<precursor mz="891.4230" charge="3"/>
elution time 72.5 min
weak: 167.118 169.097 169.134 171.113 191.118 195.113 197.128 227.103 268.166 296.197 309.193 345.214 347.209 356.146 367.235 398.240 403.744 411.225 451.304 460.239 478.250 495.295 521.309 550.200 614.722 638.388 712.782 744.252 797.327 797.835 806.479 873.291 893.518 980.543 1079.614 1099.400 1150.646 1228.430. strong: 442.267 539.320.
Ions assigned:
- 345.214: y3 +PTK
- 442.267: y4 +P
- 539.320: y5 +P
- 638.388: y6 +V
- 806.479: y8 +PA
- 403.744: y8^2
- 893.518: y9 +S
- 980.543: y10 +S
- 1079.614: y11 +V
- 1150.646: y12 +A
- 347.209: b3 +FAK
- 478.250: b4 +M
- 797.327: b14^2
- 521.309: y5-18
- 460.239: b4-18
- 191.118: a2
- 167.118: int PP-28
- 169.097: int PA
- 169.134: int PV-28
- 171.113: int VA
- 195.113: int PP
- 197.128: int PV
- 227.103: int EP
- 268.166: int PAV
- 296.197: int PVV
- 367.235: int PVVA
- 797.835: b14^2 13C
Top hit: FAKMPDEPEEPVVAVSSPAVPPPTK with an iron(III) ion in place of three protons (+52.911 Da) (unlocalised)
Estimated confidence: 40%
Precursor neutral mass: 2671.247 Da

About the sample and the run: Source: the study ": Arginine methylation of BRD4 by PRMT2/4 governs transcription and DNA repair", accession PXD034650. Source species: Homo sapiens. The sample: strain: HEK293T; material: Myc-BRD4 immunoprecipitate gel band; genotype: overexpression of Myc-BRD4. The digest was prepared with trypsin. Mass spectrometer: Orbitrap Fusion Lumos. Fragmentation method: HCD.